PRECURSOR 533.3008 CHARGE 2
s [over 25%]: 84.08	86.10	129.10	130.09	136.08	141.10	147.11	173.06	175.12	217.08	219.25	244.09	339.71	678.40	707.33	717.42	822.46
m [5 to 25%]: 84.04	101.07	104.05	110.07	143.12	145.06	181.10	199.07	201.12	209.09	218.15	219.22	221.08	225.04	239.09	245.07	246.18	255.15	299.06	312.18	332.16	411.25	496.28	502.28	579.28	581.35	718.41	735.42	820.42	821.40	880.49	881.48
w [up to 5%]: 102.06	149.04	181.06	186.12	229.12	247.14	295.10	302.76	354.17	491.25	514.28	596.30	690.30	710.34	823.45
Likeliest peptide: K[Carbamidomethyl]YTEQLVK, 90%
Elemental formula: C48H80N12O15
Monoisotopic mass: 1064.5866 Da
Cleavages seen: 6 of 7
Protein's organism: Drosophila melanogaster
Order not fixed by the main ion series: T3-E4
Annotated peaks:
| m/z | ion |
|---|---|
| 84.04 | immonium E-H2O |
| 84.08 | immonium K-NH3 |
| 86.10 | immonium L/I |
| 101.07 | immonium Q |
| 102.06 | immonium E |
| 129.10 | y1-H2O |
| 130.09 | y1-NH3 |
| 136.08 | immonium Y |
| 147.11 | y1 |
| 246.18 | y2 |
| 332.16 | b2-NH3 |
| 354.17 | b5^2 |
| 579.28 | b4 |
| 690.30 | b5-NH3 |
| 707.33 | b5 |
| 717.42 | y6 |
| 820.42 | b6 |
| 880.49 | y7 |

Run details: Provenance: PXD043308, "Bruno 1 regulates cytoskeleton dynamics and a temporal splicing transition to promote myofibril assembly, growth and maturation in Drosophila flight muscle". The sample under study is from Drosophila melanogaster. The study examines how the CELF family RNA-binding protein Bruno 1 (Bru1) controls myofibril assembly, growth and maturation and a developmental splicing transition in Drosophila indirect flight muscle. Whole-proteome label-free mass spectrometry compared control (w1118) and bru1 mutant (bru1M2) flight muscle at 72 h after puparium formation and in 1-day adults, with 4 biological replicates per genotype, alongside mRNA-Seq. For digestion, trypsin was used. The peptide ions were fragmented by HCD; the mass spectrometer was Q Exactive HF.